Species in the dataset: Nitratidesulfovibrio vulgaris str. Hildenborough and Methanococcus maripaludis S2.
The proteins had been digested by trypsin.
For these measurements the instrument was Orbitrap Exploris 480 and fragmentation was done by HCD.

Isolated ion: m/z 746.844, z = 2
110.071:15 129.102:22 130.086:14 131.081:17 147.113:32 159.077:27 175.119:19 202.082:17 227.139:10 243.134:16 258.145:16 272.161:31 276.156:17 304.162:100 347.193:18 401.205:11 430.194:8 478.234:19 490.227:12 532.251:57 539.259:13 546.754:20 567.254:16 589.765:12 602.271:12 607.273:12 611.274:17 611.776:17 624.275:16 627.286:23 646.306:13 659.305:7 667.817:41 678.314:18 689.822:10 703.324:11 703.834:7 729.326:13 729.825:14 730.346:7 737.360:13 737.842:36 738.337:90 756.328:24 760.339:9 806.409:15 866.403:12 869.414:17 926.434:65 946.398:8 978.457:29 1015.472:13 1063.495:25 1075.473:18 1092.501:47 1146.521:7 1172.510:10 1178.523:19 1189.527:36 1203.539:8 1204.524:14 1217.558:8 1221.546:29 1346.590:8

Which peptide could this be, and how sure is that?
NSLDHGIEHADER
Confidence: confident

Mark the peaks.
175.12 y1 | 304.16 y2 | 490.23 y4 | 627.29 y5 | 756.33 y6 | 869.41 y7 | 926.43 y8 | 1063.50 y9 | 532.25 y9++ | 1178.52 y10 | 589.77 y10++ | 646.31 y11++ | 689.82 y12++ | 202.08 b2 | 430.19 b4 | 567.25 b5 | 624.28 b6 | 737.36 b7 | 866.40 b8 | 1189.53 b11 | 1172.51 b11-NH3 | 539.26 a5 | 737.84 prec-H2O++ | 738.34 prec-NH3++ | 243.13 IE internal | 110.07 immonium H

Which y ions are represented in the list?
y1, y2, y4, y5, y6, y7, y8, y9, y10, y11 and y12.